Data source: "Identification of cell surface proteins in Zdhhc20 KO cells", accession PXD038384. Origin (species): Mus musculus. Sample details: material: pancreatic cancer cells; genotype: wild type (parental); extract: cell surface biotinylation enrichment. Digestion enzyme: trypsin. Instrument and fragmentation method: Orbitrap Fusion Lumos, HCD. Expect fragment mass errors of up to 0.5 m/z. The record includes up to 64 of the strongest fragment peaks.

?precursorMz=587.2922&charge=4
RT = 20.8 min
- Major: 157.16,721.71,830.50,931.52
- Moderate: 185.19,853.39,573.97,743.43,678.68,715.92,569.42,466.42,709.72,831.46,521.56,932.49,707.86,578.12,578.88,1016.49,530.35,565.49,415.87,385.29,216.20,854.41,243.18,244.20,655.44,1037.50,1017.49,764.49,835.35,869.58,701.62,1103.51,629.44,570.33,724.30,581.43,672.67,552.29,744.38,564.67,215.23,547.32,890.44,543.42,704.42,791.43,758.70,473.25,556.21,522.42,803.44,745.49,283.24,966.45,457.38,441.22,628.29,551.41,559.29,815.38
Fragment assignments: {"y5": 473.25, "y6 +R": 629.44, "y8 +GG": 743.43, "y9 +S": 830.50, "y9^2+": 415.87, "y10 +T": 931.52, "y10^2+": 466.42, "y11^2+ +Q": 530.35, "y12^2+ +S": 573.97, "y13^2+ +Y": 655.44, "y19^3+": 678.68, "y20^3+ +E": 721.71, "b2 +AI": 185.19, "b7": 803.44, "b8 +Y": 966.45, "b9 +A": 1037.50, "a2": 157.16, "y8 13C": 744.38, "y9 13C": 831.46, "y10 13C": 932.49}
Sequence: AIEFARDYAYSQTSGGRPGATK, 99%
Modifications: none; Chemical formula: C102H156N30O34; Calculated mass: 2345.1400 Da; Precursor error: -0.1 ppm; Matched intensity: 49%; Backbone bonds with an ion: 12 of 21; From protein: Integrin alpha-2 (Itga2, Q62469); Location: 252-273; Observed mass: 2345.140 Da; Stretches of unproven order: A1-I2, F4-D7, P18-K22